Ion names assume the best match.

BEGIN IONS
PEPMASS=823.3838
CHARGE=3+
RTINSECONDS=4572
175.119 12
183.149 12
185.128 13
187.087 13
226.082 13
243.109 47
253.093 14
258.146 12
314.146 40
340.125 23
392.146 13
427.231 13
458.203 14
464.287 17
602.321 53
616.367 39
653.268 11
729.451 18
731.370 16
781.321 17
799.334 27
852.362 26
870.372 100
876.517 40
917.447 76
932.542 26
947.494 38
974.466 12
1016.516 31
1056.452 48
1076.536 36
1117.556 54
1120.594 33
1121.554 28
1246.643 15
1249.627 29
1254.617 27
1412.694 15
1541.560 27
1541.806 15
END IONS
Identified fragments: y5 = 616.37, y6 = 729.45, y7 = 876.52, y9 = 1120.59, y10 = 1249.63, y11 = 1412.69, b2 = 253.09, b3 = 340.13, b7 = 799.33, b8 = 870.37, b9 = 1056.45, y2-18 = 258.15, b6-18 = 653.27, b7-18 = 781.32, b8-18 = 852.36, int(N[Deamidated]EF) = 392.15
Proposed sequence: DHSPFSQAWYEN[Deamidated]EFINLIEK 95%
PTMs: deamidation on N12; Formula: C114H158N26O36; Theoretical neutral mass: 2467.1332 Da; Error: -1.5 ppm; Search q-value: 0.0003; From protein: Uncharacterized protein (FUT82_16430, A0A0B7GTY8); Location: 48-67; Order taken from the database: D1-H2, P4-Q7, N12-E13, N16-K20

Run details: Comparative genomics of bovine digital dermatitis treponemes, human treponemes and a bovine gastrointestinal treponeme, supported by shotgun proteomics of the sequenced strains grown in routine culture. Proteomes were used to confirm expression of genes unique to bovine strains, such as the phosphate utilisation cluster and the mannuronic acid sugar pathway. Sample conditions: organism: Treponema phagedenis; material: cell pellet. Digestion of the proteins employed trypsin. MS instrument: Q Exactive.